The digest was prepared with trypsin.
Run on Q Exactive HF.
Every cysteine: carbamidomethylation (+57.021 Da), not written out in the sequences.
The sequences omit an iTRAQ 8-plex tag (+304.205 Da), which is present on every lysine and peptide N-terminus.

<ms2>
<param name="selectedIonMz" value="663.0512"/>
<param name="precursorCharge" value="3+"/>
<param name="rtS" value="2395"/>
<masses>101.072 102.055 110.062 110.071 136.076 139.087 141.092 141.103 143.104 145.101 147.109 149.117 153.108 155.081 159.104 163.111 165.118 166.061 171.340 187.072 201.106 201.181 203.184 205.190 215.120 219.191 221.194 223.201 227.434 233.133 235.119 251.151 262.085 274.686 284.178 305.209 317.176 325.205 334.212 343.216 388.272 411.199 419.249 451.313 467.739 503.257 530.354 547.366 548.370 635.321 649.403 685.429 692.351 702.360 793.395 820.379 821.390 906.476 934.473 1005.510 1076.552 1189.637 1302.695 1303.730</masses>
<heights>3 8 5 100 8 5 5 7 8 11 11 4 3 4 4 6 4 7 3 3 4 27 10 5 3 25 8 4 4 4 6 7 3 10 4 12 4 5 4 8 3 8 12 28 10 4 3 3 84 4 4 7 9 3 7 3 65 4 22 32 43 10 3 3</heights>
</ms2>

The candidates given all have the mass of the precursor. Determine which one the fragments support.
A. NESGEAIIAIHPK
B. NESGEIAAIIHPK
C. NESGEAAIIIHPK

Selected: B, NESGEIAAIIHPK.

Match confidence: 99%
Fragment annotation:
102.055,imm. E
110.071,imm. H
187.072,GE internal
235.119,HP internal
251.151,IH internal
274.686,y2^2
305.209,whole tag
343.216,y3^2
419.249,b1
451.313,y1
530.354,y2-18
548.370,y2
635.321,b3
685.429,y3
692.351,b4
793.395,a5
821.390,b5
906.476,a6
934.473,b6
1005.510,b7
1076.552,b8
1189.637,b9
1302.695,b10